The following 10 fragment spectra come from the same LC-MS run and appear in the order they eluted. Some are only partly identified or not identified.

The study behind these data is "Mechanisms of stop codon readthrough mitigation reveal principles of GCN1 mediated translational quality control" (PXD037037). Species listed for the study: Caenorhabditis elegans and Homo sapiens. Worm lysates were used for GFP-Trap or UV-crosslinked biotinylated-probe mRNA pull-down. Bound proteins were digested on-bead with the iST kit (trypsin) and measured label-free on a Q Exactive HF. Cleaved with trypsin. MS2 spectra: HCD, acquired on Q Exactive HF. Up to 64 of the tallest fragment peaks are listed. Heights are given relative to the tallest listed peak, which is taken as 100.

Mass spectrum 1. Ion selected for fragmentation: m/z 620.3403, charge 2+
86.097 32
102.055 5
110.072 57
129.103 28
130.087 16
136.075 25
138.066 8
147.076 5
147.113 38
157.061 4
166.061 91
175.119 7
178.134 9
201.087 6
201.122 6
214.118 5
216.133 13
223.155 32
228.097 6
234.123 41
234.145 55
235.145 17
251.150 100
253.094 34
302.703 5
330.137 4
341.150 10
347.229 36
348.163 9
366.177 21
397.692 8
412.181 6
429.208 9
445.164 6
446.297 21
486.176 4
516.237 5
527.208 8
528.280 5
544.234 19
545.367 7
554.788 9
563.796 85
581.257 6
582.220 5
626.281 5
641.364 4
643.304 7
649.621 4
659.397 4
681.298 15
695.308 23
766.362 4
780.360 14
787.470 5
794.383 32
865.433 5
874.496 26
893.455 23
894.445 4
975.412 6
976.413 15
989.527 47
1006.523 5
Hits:
#1 IHDSGANVVLSK [99%]
Mods: none
Precursor error: +3.3 ppm
Share of listed intensity explained: 67%
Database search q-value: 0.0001
Protein: T-complex protein 1 subunit eta (cct-7, Q9TZS5)
Peaks accounted for: 147.11 -> y1; 234.15 -> y2; 347.23 -> y3; 446.30 -> y4; 545.37 -> y5; 659.40 -> y6; 787.47 -> y8; 874.50 -> y9; 989.53 -> y10; 563.80 -> y11²⁺; 251.15 -> b2; 366.18 -> b3; 581.26 -> b6; 695.31 -> b7; 348.16 -> b7²⁺; 794.38 -> b8; 397.69 -> b8²⁺; 893.46 -> b9; 1006.52 -> b10; 129.10 -> y1-H2O; 130.09 -> y1-NH3; 216.13 -> y2-H2O; 554.79 -> y11-H2O²⁺; 223.16 -> a2; 201.12 -> int(LS); 214.12 -> int(NV); 253.09 -> int(HD); 86.10 -> Imm-L/I; 110.07 -> Imm-H

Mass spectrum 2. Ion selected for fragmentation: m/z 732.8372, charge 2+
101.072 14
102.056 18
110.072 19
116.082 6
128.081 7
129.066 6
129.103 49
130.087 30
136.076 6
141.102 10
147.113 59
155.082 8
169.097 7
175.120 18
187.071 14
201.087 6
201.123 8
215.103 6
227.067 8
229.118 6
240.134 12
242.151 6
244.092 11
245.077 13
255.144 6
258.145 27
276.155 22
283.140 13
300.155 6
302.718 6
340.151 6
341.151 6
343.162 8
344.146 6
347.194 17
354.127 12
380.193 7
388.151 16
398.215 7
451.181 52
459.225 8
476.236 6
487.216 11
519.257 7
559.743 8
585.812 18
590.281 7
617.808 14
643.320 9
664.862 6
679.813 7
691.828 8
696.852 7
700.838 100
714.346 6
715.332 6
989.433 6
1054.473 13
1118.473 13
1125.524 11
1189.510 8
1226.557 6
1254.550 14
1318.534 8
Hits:
#1 DDIERM[Oxidation]VNEAEK [99%]
Mods: oxidation on M6
Precursor error: +2.5 ppm
Share of listed intensity explained: 49%
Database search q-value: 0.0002
Protein: Heat shock protein hsp-1 (hsp-1, P09446)
Peaks accounted for: 147.11 -> y1; 276.16 -> y2; 347.19 -> y3; 476.24 -> y4; 590.28 -> y5; 617.81 -> y10²⁺; 344.15 -> b3; 989.43 -> b8; 1118.47 -> b9; 559.74 -> b9²⁺; 1189.51 -> b10; 129.10 -> y1-H2O; 130.09 -> y1-NH3; 258.15 -> y2-H2O; 585.81 -> y10-CH4SO²⁺; 1054.47 -> b9-CH4SO; 700.84 -> prec-CH4SO²⁺; 343.16 -> int(VNE); 102.06 -> Imm-E

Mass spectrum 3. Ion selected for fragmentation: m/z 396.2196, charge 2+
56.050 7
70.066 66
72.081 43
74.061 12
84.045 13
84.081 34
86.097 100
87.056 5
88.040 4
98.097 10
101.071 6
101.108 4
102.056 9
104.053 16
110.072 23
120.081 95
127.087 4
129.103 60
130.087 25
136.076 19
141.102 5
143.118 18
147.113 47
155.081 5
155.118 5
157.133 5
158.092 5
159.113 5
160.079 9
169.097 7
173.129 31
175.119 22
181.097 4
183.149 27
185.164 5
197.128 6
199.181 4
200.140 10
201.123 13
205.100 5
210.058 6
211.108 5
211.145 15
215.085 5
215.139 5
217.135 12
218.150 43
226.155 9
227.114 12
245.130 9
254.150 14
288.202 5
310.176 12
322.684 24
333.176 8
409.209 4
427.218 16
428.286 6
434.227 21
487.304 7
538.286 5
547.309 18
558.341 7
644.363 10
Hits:
#1 FPITDAK [99%]
Mods: none
Precursor error: +2.7 ppm
Share of listed intensity explained: 64%
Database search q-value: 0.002
Protein: Solute carrier organic anion transporter family member (CELE_Y32F6B.1, O62421)
Peaks accounted for: 147.11 -> y1; 218.15 -> y2; 333.18 -> y3; 434.23 -> y4; 547.31 -> y5; 644.36 -> y6; 322.68 -> y6²⁺; 245.13 -> b2; 129.10 -> y1-H2O; 130.09 -> y1-NH3; 200.14 -> y2-H2O; 201.12 -> y2-NH3; 217.14 -> a2; 183.15 -> int(PI-CO); 197.13 -> int(IT-H2O); 211.15 -> int(PI); 215.14 -> int(IT); 427.22 -> int(PITD); 70.07 -> Imm-P; 74.06 -> Imm-T; 84.08 -> Imm-K-NH3; 86.10 -> Imm-L/I; 88.04 -> Imm-D; 101.11 -> Imm-K; 120.08 -> Imm-F

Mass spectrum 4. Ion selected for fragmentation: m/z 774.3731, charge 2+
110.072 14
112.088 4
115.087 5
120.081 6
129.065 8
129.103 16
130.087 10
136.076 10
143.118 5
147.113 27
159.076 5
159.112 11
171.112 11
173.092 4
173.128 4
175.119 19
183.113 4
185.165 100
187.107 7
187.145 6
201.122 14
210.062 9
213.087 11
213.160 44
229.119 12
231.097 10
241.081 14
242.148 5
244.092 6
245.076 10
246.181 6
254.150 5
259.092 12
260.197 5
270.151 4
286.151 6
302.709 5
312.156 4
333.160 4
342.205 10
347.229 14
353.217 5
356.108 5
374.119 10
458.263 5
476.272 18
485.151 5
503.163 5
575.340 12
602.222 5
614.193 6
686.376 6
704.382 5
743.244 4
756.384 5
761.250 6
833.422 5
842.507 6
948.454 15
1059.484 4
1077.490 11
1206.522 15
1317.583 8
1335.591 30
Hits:
#1 LVEEEDEEVETVK [99%]
Mods: none
Precursor error: +4.3 ppm
Share of listed intensity explained: 69%
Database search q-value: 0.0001
Protein: Serum response factor-binding protein 1 (CELE_F18C12.3, G5EFM7)
Peaks accounted for: 147.11 -> y1; 246.18 -> y2; 347.23 -> y3; 476.27 -> y4; 575.34 -> y5; 704.38 -> y6; 833.42 -> y7; 948.45 -> y8; 1077.49 -> y9; 1206.52 -> y10; 1335.59 -> y11; 213.16 -> b2; 342.21 -> b3; 129.10 -> y1-H2O; 130.09 -> y1-NH3; 458.26 -> y4-H2O; 686.38 -> y6-H2O; 1059.48 -> y9-H2O; 1317.58 -> y11-H2O; 185.17 -> a2; 173.13 -> int(TV-CO); 183.11 -> int(TV-H2O); 201.12 -> int(TV); 213.09 -> int(ET-H2O); 229.12 -> int(VE); 231.10 -> int(ET); 241.08 -> int(EE-H2O); 245.08 -> int(ED); 259.09 -> int(EE); 356.11 -> int(EED-H2O); 374.12 -> int(EED); 503.16 -> int(EEED)

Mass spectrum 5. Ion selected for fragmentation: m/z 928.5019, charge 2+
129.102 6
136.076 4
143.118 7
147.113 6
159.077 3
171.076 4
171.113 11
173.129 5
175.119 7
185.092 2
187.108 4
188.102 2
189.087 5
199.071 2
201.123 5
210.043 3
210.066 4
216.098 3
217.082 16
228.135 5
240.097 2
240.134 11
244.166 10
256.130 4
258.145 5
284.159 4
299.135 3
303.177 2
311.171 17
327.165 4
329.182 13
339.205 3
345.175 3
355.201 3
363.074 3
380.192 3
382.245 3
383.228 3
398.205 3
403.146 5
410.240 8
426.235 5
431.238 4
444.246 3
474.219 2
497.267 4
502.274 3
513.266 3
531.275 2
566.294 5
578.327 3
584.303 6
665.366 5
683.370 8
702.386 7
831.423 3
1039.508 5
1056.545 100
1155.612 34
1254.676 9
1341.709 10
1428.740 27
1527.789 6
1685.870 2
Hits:
#1 AVGTVSSVVPQESLAQQR [99%]
Mods: none
Precursor error: +5.0 ppm
Share of listed intensity explained: 75%
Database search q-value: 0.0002
Protein: GTP-binding protein cgp-1 (cgp-1, Q18905)
Peaks accounted for: 175.12 -> y1; 303.18 -> y2; 431.24 -> y3; 502.27 -> y4; 702.39 -> y6; 831.42 -> y7; 1056.55 -> y9; 1155.61 -> y10; 1254.68 -> y11; 1341.71 -> y12; 1428.74 -> y13; 1685.87 -> y16; 171.11 -> b2; 228.14 -> b3; 329.18 -> b4; 1039.51 -> y9-NH3; 311.17 -> b4-H2O; 410.24 -> b5-H2O; 497.27 -> b6-H2O; 584.30 -> b7-H2O; 683.37 -> b8-H2O; 143.12 -> a2; 159.08 -> int(GT); 173.13 -> int(TV-CO); 187.11 -> int(VS); 189.09 -> int(ES-CO); 199.07 -> int(ES-H2O); 201.12 -> int(TV); 217.08 -> int(ES); 240.13 -> int(VGT-H2O); 258.15 -> int(VGT); 345.18 -> int(GTVS); 383.23 -> int(SVVP)

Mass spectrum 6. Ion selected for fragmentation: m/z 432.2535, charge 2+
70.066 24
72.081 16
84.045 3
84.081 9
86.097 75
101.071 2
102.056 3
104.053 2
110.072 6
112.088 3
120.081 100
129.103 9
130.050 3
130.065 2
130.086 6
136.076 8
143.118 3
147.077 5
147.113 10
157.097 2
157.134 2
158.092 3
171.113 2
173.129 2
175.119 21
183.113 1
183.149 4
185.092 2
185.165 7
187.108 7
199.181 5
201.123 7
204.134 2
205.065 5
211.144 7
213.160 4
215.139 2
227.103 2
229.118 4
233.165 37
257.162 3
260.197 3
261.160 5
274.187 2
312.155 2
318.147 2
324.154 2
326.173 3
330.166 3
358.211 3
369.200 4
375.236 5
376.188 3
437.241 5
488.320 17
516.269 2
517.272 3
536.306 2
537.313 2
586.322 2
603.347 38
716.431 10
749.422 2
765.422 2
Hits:
#1 FLDLTVR [99%]
Mods: none
Precursor error: +1.4 ppm
Share of listed intensity explained: 68%
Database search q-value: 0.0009
Protein: Metallophos domain-containing protein (CELE_ZK856.5, Q23640)
Peaks accounted for: 175.12 -> y1; 274.19 -> y2; 375.24 -> y3; 488.32 -> y4; 603.35 -> y5; 716.43 -> y6; 261.16 -> b2; 376.19 -> b3; 158.09 -> y1-NH3; 257.16 -> y2-NH3; 358.21 -> y3-NH3; 586.32 -> y5-NH3; 233.17 -> a2; 173.13 -> int(TV-CO); 183.11 -> int(TV-H2O); 201.12 -> int(TV); 215.14 -> int(LT); 229.12 -> int(LD); 312.16 -> int(DLT-H2O); 330.17 -> int(DLT); 72.08 -> Imm-V; 86.10 -> Imm-L/I; 112.09 -> Imm-R-NH3; 120.08 -> Imm-F

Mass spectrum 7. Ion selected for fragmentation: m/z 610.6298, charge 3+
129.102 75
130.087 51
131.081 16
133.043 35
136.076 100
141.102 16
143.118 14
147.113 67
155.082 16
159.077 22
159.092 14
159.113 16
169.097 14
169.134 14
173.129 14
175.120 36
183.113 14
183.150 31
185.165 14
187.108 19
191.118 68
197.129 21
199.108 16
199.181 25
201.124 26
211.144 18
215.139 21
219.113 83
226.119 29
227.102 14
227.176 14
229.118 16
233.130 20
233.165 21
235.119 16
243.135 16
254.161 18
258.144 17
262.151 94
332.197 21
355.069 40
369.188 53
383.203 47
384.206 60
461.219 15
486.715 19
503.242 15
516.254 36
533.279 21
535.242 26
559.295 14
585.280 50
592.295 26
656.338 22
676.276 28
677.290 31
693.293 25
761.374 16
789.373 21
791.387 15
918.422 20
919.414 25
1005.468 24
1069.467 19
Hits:
#1 AFLLGVC[Carbamidomethyl]PHDM[Oxidation]VPDSR [90%]
Mods: carbamidomethylation on C7 and oxidation on M11
Precursor error: +4.1 ppm
Share of listed intensity explained: 24%
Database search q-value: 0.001
Protein: LUC7-related splicing factor homolog (luc-7L, Q09217)
Peaks accounted for: 175.12 -> y1; 262.15 -> y2; 486.72 -> y8²⁺; 1069.47 -> y9; 535.24 -> y9²⁺; 219.11 -> b2; 332.20 -> b3; 656.34 -> y6-CH4SO; 503.24 -> y9-CH4SO²⁺; 191.12 -> a2; 133.04 -> Imm-C(cam)

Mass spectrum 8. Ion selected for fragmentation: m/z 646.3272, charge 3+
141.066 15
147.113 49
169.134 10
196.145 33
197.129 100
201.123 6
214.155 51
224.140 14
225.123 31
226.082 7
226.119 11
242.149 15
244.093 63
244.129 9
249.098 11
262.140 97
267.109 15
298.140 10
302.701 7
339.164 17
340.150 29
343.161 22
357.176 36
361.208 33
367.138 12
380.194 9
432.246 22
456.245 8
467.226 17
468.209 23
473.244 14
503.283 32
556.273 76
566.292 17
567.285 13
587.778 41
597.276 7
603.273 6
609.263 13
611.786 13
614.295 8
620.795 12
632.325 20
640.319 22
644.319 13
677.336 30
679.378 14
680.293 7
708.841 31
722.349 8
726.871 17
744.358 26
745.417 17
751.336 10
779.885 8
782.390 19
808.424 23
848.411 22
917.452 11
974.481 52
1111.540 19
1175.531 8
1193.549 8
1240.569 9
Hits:
#1 QLDQVLEHGGDIEAAVDK [99%]
Mods: none
Precursor error: +3.1 ppm
Share of listed intensity explained: 78%
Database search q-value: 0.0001
Protein: Saposin B-type domain-containing protein (spp-15, Q9BIC4)
Peaks accounted for: 147.11 -> y1; 262.14 -> y2; 361.21 -> y3; 432.25 -> y4; 503.28 -> y5; 632.33 -> y6; 917.45 -> y9; 974.48 -> y10; 1111.54 -> y11; 556.27 -> y11²⁺; 620.80 -> y12²⁺; 677.34 -> y13²⁺; 726.87 -> y14²⁺; 848.41 -> y16²⁺; 242.15 -> b2; 357.18 -> b3; 244.13 -> y2-H2O; 611.79 -> y12-H2O²⁺; 782.39 -> y15-NH3²⁺; 224.14 -> b2-H2O; 225.12 -> b2-NH3; 339.16 -> b3-H2O; 340.15 -> b3-NH3; 467.23 -> b4-H2O; 468.21 -> b4-NH3; 566.29 -> b5-H2O; 679.38 -> b6-H2O; 808.42 -> b7-H2O; 473.24 -> b8-H2O²⁺; 1175.53 -> b11-NH3; 587.78 -> b11-H2O²⁺; 644.32 -> b12-H2O²⁺; 708.84 -> b13-H2O²⁺; 744.36 -> b14-H2O²⁺; 779.89 -> b15-H2O²⁺; 214.16 -> a2; 640.32 -> prec-H2O³⁺; 244.09 -> int(DQ); 249.10 -> int(EH-H2O); 267.11 -> int(EH); 343.16 -> int(DQV); 367.14 -> int(HGGD); 380.19 -> int(LEH); 456.25 -> int(LDQV)

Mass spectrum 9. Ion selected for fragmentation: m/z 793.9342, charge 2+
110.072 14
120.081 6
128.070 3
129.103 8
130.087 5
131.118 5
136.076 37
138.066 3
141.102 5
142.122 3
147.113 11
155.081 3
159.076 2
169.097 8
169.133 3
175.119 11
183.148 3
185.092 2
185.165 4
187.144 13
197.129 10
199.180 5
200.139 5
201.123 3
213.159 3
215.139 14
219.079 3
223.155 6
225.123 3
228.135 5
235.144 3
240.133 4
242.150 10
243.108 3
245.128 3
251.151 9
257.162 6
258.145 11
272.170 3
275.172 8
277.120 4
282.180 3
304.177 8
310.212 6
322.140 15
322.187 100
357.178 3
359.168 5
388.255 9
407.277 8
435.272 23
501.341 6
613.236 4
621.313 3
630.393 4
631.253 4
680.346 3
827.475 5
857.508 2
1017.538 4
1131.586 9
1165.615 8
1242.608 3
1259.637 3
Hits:
#1 LTLQNC[Carbamidomethyl]NLEIIQK [99%]
Mods: carbamidomethylation on C6
Precursor error: +2.6 ppm
Share of listed intensity explained: 27%
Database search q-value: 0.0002
Protein: P-granule-associated novel protein 1 (pan-1, Q9U3A0)
Peaks accounted for: 147.11 -> y1; 275.17 -> y2; 388.26 -> y3; 501.34 -> y4; 857.51 -> y7; 1017.54 -> y8; 1131.59 -> y9; 1259.64 -> y10; 215.14 -> b2; 129.10 -> y1-H2O; 130.09 -> y1-NH3; 257.16 -> y2-H2O; 258.15 -> y2-NH3; 1242.61 -> y10-NH3; 621.31 -> y10-H2O²⁺; 197.13 -> b2-H2O; 310.21 -> b3-H2O; 187.14 -> a2; 357.18 -> int(NLE)

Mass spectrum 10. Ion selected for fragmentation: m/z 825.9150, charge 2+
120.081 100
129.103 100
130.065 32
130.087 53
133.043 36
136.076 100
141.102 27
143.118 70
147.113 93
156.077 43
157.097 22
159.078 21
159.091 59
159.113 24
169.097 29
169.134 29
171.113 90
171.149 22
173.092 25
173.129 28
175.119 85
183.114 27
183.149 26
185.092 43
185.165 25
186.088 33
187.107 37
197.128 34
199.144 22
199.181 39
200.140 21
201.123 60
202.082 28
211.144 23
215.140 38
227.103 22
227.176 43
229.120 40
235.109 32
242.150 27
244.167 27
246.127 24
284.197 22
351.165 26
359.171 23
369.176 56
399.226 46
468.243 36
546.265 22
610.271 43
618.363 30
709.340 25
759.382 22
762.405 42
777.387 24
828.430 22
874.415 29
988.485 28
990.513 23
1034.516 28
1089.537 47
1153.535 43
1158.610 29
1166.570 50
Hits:
#1 GLLDVTTQNVANM[Oxidation]MK [55%]
#2 GLLDVTTQNVANMM[Oxidation]K [45%]
Protein: Skp1-related protein (skr-3, G5EE67)
Peaks accounted for (first sequence): 147.11 -> y1; 610.27 -> y5; 709.34 -> y6; 1153.54 -> y10; 171.11 -> b2; 284.20 -> b3; 399.23 -> b4; 129.10 -> y1-H2O; 130.09 -> y1-NH3; 759.38 -> y7-CH4SO; 988.49 -> y9-CH4SO; 1089.54 -> y10-CH4SO; 143.12 -> a2